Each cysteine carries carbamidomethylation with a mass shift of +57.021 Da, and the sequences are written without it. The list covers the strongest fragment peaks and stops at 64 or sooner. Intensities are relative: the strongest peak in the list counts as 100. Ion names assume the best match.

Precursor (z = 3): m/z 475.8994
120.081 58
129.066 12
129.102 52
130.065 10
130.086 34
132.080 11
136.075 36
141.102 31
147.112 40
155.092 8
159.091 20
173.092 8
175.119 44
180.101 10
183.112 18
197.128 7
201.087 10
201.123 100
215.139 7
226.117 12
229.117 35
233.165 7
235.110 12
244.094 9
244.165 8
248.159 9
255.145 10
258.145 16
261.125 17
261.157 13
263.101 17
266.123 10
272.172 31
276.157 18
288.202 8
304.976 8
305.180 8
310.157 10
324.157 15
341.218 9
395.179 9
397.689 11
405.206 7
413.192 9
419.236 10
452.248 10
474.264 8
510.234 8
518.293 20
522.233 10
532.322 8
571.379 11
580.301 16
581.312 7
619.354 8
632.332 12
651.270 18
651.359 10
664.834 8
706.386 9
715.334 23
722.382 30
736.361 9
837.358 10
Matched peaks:
| m/z | ion |
|---|---|
| 147.112 | y1 +K |
| 261.157 | y2 +N |
| 632.332 | y5 +LEE |
| 266.123 | b2 +HQ |
| 413.192 | b3 +F |
| 324.157 | b5²⁺ +PH |
| 397.689 | b6²⁺ +F |
| 129.102 | y1-H2O |
| 130.086 | y1-NH3 |
| 395.179 | b3-H2O |
| 510.234 | b8-NH3²⁺ |
| 120.081 | F immonium |
Likeliest peptide: HQFPHFLEENK
Match probability: 99%
Other contenders: -
Monoisotopic mass: 1424.6837 Da; Precursor error: -5.1 ppm; Share of listed intensity explained: 25%; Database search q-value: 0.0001; Protein match: Sal-like protein 4 (Sall4, Q8BX22); Taxon: Mus musculus; Measured neutral mass: 1424.676 Da; Stretches of unproven order: H1-Q2, P4-H5, L7-E9

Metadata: This sample is of Mus musculus origin. Recorded for this sample: material: male germ cells; fraction: fraction 1. The peptides come from proteins digested with trypsin. Recorded with HCD fragmentation (instrument: Q Exactive HF).